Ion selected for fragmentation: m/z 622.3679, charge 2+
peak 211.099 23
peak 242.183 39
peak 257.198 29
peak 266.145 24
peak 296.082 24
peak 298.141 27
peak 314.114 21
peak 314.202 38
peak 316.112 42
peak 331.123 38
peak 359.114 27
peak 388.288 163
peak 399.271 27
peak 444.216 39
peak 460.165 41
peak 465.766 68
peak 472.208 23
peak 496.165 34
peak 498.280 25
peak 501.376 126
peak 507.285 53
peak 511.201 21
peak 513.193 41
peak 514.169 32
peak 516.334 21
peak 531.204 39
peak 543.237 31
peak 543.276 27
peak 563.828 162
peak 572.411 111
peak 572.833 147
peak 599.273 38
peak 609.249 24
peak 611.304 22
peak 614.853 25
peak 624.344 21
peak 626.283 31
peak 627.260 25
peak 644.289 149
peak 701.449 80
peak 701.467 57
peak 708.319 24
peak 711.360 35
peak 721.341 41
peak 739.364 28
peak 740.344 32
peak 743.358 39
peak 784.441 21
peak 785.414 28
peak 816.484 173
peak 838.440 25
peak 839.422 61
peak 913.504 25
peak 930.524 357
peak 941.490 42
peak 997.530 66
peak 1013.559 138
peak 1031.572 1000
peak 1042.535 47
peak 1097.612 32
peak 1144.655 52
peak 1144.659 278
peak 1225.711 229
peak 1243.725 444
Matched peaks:
internal-IK 242.183
y2-H2O 257.198
b3 314.202
internal-DEA 316.112
internal-TND 331.123
y3 388.288
internal-TNDE 460.165
y8 2+ 465.766
y4 501.376
y9-H2O 2+ 507.285
b5 543.276
y10-H2O 2+ 563.828
y5 572.411
y10 2+ 572.833
y6 701.449
b7 743.358
y7 816.484
b8-H2O 838.440
b8-NH3 839.422
y8-NH3 913.504
y8 930.524
y9-H2O 1013.559
y9 1031.572
b10 1097.612
y10 1144.659
precursor 1243.725
First choice: VLTNDEAIIKK
Confidence: almost certain, 99%
Modifications: none
Theoretical neutral mass: 1242.7184 Da
Bonds covered: 9 of 10
Species: Caulobacter vibrioides

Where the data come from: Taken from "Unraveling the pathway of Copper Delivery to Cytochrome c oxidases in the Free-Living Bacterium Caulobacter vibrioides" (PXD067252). Derived from Caulobacter vibrioides NA1000. Sample conditions: strain: NA1000; material: whole cells. Proteins were digested with trypsin. The instrument used was timsTOF Pro.